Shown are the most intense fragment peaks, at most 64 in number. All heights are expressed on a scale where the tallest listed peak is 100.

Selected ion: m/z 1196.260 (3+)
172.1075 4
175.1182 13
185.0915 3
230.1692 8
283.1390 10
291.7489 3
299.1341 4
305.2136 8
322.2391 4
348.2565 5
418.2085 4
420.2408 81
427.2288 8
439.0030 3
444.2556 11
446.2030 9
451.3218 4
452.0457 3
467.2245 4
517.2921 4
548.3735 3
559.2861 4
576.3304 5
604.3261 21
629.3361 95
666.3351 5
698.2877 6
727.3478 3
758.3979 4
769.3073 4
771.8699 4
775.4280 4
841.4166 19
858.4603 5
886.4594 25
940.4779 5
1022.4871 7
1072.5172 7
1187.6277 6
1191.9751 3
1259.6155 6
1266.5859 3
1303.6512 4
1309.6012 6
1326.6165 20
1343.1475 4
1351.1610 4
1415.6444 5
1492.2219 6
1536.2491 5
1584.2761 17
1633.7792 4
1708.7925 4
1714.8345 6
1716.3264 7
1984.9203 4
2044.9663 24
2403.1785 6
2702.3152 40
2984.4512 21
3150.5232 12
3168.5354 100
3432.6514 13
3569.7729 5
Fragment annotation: y(1) 175.1182 | y(4) 444.2556 | y(6) 629.3361 | y(8) 841.4166 | y(13)^2+ 771.8699 | y(17)^2+ 1022.4871 | y(20) 2403.1785 | y(23)^2+ 1351.1610 | y(26)^2+ 1492.2219 | y(28)^2+ 1584.2761 | b(1) 420.2408 | b(2) 517.2921 | b(3) 604.3261 | b(5) 758.3979 | b(6) 886.4594 | y(4)-NH3 427.2288 | y(11)-NH3 1326.6165 | y(28)-NH3 3150.5232 | a(3) 576.3304 | a(6) 858.4603 | PS internal 185.0915 | PGQ internal 283.1390 | PSN internal 299.1341 | PSNF internal 446.2030 | PSPGQ internal 467.2245 | PSNFI internal 559.2861 | cleaved tag 305.2136
ID: (+304.21)-DPSPGQPSNFIVPFQEQAW(+31.99)QRPDGQPATR, probability 0.40 or something unlisted, probability 0.60
Neutral mass: 3585.758 Da

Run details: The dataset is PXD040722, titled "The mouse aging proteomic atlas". Sample: Mus musculus. Conditions of this sample: strain: C57BL/6J; genotype: wild type; mixed in run: ages 6, 15, 24 and 30 months. Digest: trypsin. Spectra were acquired on Orbitrap Fusion Lumos.